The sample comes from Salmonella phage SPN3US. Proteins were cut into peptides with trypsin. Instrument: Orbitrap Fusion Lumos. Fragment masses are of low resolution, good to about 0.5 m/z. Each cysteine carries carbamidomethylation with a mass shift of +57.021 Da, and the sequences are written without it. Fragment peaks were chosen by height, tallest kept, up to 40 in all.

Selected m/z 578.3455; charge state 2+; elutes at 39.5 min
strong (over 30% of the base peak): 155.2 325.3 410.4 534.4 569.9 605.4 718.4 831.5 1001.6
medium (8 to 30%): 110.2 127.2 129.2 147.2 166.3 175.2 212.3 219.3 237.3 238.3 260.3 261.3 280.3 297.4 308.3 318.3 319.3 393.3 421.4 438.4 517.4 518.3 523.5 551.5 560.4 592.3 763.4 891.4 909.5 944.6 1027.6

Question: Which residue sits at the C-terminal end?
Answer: Arginine [R].

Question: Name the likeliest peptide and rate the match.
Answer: (+26.02)-KGIILAGGSGTR (highly likely)

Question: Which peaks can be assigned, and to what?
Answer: a1 = 127.2, b1 = 155.2, y1 = 175.2, b2 = 212.3, a3 = 297.4, b3-NH3 = 308.3, b3 = 325.3, a4 = 410.4, b4-NH3 = 421.4, b4 = 438.4, y6-NH3 = 517.4, a5 = 523.5, y6 = 534.4, b5 = 551.5, y7 = 605.4, y8 = 718.4, y9 = 831.5, y10 = 944.6, y11 = 1001.6

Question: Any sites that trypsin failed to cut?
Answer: Missed cleavages: 1; C-terminal to K1.

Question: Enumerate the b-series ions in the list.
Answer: b1, b2, b3, b4 and b5.